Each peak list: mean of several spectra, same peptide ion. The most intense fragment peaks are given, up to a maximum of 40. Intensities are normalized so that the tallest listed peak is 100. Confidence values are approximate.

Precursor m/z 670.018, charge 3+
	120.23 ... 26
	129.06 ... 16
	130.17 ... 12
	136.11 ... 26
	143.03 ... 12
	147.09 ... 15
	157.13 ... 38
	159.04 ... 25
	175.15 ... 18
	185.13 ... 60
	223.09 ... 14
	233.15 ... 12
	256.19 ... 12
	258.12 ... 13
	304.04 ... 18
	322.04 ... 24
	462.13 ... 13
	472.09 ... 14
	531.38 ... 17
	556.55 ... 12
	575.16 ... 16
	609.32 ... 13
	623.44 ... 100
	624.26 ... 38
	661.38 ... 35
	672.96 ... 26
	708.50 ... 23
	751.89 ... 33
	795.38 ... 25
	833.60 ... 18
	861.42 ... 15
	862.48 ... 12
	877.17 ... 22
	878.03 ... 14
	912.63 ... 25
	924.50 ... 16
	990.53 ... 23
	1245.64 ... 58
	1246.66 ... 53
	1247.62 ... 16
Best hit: LAASYSAVPSHEWHALLR
Confidence: secure, 99%
Formula: C92H138N26O25
Calculated mass: 2007.0326 Da
Matched intensity: 65%
Cleavages seen: 12 of 17
Protein's organism: Zea mays
Order taken from the database: L1-A2, P9-S10, E12-W13, H14-L16
Interpreted peaks:
m/z 175.15: y1
m/z 609.32: y5
m/z 924.50: y7
m/z 531.38: y8²⁺
m/z 1245.64: y10
m/z 623.44: y10²⁺
m/z 672.96: y11²⁺
m/z 708.50: y12²⁺
m/z 751.89: y13²⁺
m/z 833.60: y14²⁺
m/z 877.17: y15²⁺
m/z 912.63: y16²⁺
m/z 185.13: b2
m/z 256.19: b3
m/z 861.42: b16²⁺
m/z 157.13: a2 or y1-H2O
m/z 575.16: y9²⁺ or b6-H2O
m/z 795.38: y6 or b15-H2O²⁺
m/z 136.11: Y immonium
m/z 159.04: W immonium
m/z 1246.66: y10 13C

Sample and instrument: Sample organism: Zea mays. Fragmentation used: HCD. Low-resolution MS/MS; allow 0.5 m/z on fragment masses.